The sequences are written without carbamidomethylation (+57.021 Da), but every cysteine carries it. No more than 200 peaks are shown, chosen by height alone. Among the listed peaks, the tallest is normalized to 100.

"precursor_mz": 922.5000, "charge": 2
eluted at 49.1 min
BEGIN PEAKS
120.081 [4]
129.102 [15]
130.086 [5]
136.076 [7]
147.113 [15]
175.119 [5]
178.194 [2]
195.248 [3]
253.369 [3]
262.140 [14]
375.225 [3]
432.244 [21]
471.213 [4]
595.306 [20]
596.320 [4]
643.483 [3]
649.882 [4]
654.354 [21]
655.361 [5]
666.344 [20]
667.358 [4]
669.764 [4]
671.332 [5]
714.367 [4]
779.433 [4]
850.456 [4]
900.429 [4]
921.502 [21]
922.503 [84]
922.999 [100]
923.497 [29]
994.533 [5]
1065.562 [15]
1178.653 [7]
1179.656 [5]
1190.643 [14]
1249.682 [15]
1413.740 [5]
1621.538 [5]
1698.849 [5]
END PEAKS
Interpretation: [Acetyl]-RVINEPTAAALAYGLDK
Match probability: 99%
Lower-ranked matches: n/a
Chemical formula: C82H134N22O26
Explained intensity: 83%
Taxon: Homo sapiens
Matched peaks:
922.999  prec 2+ 13C
922.503  prec 2+
923.497  prec 2+ 13C2
654.354  b5
432.244  y4
666.344  y6
595.306  y5
147.113  y1
1249.682  b12
129.102  y1-H2O
1065.562  b10
1190.643  y12
262.140  y2
1178.653  b11
136.076  imm(Y)
1179.656  b11 13C
655.361  b5 13C
994.533  b9
130.086  y1-NH3
850.456  y8
779.433  y7
375.225  y3

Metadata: Biological source: Homo sapiens. Frag. method: HCD.